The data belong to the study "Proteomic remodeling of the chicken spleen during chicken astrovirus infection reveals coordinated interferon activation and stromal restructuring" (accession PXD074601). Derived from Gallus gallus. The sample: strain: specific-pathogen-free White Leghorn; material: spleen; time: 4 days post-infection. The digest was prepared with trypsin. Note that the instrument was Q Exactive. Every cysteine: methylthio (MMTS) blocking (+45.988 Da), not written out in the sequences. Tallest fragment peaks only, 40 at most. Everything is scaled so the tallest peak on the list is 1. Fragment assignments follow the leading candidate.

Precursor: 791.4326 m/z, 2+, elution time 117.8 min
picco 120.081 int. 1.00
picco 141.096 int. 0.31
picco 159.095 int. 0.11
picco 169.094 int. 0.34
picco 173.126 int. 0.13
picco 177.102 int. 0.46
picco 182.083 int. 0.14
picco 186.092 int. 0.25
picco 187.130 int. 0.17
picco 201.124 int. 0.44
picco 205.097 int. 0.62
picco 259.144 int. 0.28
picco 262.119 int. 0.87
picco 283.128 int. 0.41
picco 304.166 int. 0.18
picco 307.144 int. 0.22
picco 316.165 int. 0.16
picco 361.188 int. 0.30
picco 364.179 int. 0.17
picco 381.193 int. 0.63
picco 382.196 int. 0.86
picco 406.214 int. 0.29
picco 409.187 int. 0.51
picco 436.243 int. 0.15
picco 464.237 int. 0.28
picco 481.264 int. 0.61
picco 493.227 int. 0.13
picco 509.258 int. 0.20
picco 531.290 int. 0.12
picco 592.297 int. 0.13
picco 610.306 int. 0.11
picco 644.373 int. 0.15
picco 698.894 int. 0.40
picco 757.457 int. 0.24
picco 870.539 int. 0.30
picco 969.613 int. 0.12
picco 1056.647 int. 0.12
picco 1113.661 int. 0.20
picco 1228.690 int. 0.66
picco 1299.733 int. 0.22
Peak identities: y4 (531.290); y5 (644.373); y13^2+ (698.894); y6 (757.457); y7 (870.539); y8 (969.613); y9 (1056.647); y10 (1113.661); y11 (1228.690); y12 (1299.733)
Sequence: ANPADGSVILLENLR - very high
Elemental formula: C68H116N20O23
Calculated mass: 1580.8522 Da
Mass error: -1.0 ppm
Share of listed intensity explained: 19%
Bonds covered: 10 of 14
Protein's organism: Gallus gallus
Precursor neutral mass: 1580.851 Da
Peptide ends: one end was not made by the enzyme
Residues whose order the peaks leave open: A1-N2, E12-R15